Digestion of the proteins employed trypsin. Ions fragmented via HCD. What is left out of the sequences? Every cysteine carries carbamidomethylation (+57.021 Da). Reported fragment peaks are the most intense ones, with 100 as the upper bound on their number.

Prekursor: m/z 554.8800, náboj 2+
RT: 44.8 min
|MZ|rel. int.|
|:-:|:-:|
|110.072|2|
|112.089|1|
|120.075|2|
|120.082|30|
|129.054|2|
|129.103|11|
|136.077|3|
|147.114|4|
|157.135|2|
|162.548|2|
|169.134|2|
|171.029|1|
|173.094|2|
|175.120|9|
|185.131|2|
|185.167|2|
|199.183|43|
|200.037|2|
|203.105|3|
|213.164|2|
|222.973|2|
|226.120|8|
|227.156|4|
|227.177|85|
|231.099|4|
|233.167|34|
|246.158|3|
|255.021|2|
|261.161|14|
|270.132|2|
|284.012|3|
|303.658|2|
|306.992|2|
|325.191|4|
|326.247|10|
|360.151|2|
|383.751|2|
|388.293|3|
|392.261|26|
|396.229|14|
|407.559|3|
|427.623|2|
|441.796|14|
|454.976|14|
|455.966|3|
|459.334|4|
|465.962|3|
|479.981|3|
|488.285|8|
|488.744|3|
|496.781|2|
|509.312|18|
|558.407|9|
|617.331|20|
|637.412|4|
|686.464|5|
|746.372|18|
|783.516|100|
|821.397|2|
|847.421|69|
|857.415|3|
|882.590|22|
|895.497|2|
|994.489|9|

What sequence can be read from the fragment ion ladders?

The precursor m/z of 554.8800 at charge 2+ translates to a neutral mass of 1107.745 Da.

y ions read from the C-terminal end; the starting point is water plus a proton (19.018):
y1 147.114: +128.096 = K
y3 388.293: +241.179 = a gap consistent with K + L/I
y4 459.334: +71.041 = A
y5 558.407: +99.073 = V
y6 686.464: +128.057 = Q
y7 783.516: +97.052 = P
y8 882.590: +99.074 = V
Remaining mass between the last y ion and MH+: 226.16 = a gap consistent with L/I + L/I

b series (read from the N-terminus; start 1.007, a proton):
b2 227.177: +226.170 = a gap consistent with L/I + L/I
b3 326.247: +99.070 = V

So far the sequence reads [226.170 Da]VPQVA[241.179 Da]K, with masses in place of the unread parts.

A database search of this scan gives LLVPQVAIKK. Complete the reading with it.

226.170 Da is LL, whose residues add up to 226.168.
241.179 Da is IK, whose residues add up to 241.179.
The whole peptide comes to 1107.738 Da, against 1107.745 measured.

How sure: 99%
Peak identities: 129.10: y1-18, 147.11: y1, 157.14: int. AI-28, 185.13: int. AI, 185.17: int. LV-28, 199.18: a2, 213.16: int. LV, 226.12: int. PQ, 227.18: b2, 325.19: int. VPQ, 326.25: b3, 383.75: y7-17^2+, 388.29: y3, 392.26: y7^2+, 396.23: int. PQVA, 441.80: y8^2+, 459.33: y4, 509.31: int. PQVAI, 558.41: y5, 637.41: int. PQVAIK, 686.46: y6, 783.52: y7, 882.59: y8